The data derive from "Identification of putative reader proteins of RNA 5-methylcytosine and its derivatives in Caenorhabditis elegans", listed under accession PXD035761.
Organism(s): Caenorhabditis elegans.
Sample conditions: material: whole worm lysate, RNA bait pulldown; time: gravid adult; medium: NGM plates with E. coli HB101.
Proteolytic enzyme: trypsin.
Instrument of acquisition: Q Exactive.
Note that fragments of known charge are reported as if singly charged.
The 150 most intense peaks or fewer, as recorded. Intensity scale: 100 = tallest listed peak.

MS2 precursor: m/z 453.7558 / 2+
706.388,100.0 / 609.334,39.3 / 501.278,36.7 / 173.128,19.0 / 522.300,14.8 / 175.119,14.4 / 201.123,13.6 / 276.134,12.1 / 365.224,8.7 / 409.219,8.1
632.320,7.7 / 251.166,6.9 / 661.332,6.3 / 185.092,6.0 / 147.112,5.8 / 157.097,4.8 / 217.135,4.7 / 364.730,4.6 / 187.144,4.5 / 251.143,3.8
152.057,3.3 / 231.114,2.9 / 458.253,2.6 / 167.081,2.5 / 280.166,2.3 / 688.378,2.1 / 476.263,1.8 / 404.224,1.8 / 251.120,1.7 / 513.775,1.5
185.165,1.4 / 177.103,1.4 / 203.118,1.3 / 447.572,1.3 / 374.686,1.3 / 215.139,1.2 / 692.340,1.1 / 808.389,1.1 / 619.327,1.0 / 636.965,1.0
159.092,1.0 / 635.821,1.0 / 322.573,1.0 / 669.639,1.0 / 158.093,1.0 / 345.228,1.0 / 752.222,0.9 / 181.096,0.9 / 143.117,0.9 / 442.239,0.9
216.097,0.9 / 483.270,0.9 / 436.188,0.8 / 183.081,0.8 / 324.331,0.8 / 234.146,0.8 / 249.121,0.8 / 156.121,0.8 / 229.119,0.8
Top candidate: VTPSLAYR, high
Molecular formula: C41H67N11O12 | Monoisotopic mass: 905.4971 Da | Error: -0.0 ppm | Precursor neutral mass: 905.497 Da | Order not shown by the fragments: A6-Y7
Labelled peaks:
y6+	706.39
y5+	609.33
a2+	173.13
y4+	522.30
y1+	175.12
b2+	201.12
y3+	409.22
internal PS	185.09
internal PS-CO	157.10
internal PS-H2O	167.08
b3-H2O+	280.17
y6-H2O+	688.38
y7++	404.22
y1-NH3+	158.09